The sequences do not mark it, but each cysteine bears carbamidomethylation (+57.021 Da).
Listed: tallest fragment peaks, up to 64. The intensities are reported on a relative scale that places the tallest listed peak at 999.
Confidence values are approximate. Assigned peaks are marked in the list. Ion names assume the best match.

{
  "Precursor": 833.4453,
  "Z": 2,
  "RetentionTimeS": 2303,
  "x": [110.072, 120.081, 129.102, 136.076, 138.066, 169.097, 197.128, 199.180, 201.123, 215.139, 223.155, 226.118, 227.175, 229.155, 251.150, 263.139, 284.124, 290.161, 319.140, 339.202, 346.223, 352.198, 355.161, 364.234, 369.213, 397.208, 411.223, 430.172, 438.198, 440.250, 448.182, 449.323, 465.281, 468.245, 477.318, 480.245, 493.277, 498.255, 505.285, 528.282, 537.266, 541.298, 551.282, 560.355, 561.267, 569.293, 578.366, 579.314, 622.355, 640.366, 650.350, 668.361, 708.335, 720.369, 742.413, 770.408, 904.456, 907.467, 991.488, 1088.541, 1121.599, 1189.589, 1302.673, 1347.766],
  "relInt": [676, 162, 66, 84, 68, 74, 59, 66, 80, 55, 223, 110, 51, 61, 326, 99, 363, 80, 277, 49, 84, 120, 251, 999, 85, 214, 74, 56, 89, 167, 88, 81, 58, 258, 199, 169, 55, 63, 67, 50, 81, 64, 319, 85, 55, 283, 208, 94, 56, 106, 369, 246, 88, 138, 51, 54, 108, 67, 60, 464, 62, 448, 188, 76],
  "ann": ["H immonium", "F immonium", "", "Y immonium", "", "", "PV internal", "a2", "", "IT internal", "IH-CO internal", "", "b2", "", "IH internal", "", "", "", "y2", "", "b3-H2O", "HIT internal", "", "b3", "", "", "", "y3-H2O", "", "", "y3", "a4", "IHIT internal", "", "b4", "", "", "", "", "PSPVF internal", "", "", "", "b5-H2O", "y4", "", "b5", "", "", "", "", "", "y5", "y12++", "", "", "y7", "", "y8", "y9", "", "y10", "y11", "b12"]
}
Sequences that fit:
  LIHITPSPVFIEHY - 45%
  LLHITPSPVFIEHY - 45%
The sequence fits with Ile and with Leu.
Neutral mass: 1664.876 Da

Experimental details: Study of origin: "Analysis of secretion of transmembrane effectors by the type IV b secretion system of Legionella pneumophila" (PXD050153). The sample material stems from Legionella pneumophila. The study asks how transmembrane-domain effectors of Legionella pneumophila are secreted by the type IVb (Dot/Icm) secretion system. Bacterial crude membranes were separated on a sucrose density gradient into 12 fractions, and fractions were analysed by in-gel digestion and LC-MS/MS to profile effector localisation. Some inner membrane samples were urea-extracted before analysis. Protein digestion was performed with trypsin. Note that the data were acquired on Q Exactive with HCD fragmentation.